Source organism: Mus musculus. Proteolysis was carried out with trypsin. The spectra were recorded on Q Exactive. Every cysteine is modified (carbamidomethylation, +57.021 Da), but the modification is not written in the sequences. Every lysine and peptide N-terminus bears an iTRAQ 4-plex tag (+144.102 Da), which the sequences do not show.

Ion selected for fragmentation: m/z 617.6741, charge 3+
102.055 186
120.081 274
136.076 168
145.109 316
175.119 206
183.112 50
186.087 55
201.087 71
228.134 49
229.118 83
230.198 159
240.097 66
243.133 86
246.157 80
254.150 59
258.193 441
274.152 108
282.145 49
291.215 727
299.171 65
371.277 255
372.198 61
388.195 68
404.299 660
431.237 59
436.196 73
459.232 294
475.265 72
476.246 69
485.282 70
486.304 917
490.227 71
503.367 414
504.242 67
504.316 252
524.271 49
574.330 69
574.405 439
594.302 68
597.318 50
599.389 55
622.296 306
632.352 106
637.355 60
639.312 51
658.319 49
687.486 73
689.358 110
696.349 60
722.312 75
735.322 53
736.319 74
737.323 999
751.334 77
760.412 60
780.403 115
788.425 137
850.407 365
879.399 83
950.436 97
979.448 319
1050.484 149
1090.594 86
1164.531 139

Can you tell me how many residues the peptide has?
14 amino acid residues.

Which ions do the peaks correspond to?
mz,ion
291.22,y1 +K
404.30,y2 +L
503.37,y3 +V
574.41,y4 +A
687.49,y5 +L
274.15,b1 +E
388.20,b2 +N
459.23,b3 +A
622.30,b4 +Y
737.32,b5 +D
850.41,b6 +L
979.45,b7 +E
1050.48,b8 +A
1164.53,b9 +N
246.16,a1
431.24,a3
594.30,a4
186.09,int. NA
201.09,int. EA
228.13,int. NL
229.12,int. DL
243.13,int. LE
299.17,int. ANL
102.06,imm. E
136.08,imm. Y
145.11,cleaved tag

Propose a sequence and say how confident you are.
ENAYDLEANLAVLK (confidence 99%)

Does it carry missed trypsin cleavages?
No missed sites.

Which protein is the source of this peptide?
Eukaryotic translation initiation factor 3 subunit K (Eif3k, Q9DBZ5), residues 39 to 52.